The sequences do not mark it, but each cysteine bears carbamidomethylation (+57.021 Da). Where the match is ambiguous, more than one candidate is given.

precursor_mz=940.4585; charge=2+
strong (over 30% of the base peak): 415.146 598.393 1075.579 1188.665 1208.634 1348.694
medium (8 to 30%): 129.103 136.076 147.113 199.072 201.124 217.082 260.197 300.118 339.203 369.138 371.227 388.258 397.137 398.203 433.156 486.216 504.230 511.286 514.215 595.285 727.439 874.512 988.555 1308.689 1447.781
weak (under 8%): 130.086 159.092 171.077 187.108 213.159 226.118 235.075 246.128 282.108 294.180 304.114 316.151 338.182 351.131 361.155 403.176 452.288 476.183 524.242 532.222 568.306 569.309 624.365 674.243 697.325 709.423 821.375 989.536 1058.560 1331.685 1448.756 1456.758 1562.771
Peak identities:
147.113,y1
260.197,y2
388.258,y3
598.393,y5
727.439,y6
874.512,y7
988.555,y8
1075.579,y9
1188.665,y10
1348.694,y11
1447.781,y12
1562.771,y13
217.082,b2
433.156,b4
532.222,b5
129.103,y1-18
130.086,y1-17
371.227,y3-17
709.423,y6-18
1058.560,y9-17
1331.685,y11-17
199.072,b2-18
300.118,b3-18
415.146,b4-18
514.215,b5-18
674.243,b6-18
504.230,a5
201.124,int LS
304.114,int STD
316.151,int TDV
339.203,int PLQ
361.155,int CLS
452.288,int PLQL
476.183,int TDVC
Peptide call: ESTDVCLSNFEPLQLK
Posterior probability: 0.99
Monoisotopic mass: 1878.9033 Da
Precursor mass error: -0.5 ppm
Backbone bonds with an ion: 13 of 15
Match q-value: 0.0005
Species: Sordaria macrospora

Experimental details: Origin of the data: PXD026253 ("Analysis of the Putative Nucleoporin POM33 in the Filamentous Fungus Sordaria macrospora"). The sample was obtained from Sordaria macrospora. Experimental condition: material: mycelium; medium: biomalt maize medium (BMM), liquid; time: 3 days growth; extract: anti-TagRFP-T pulldown, in-gel tryptic digest. Protease for the digest: trypsin. Spectra were acquired on Q Exactive HF. Note that fragments of known charge are reported as if singly charged.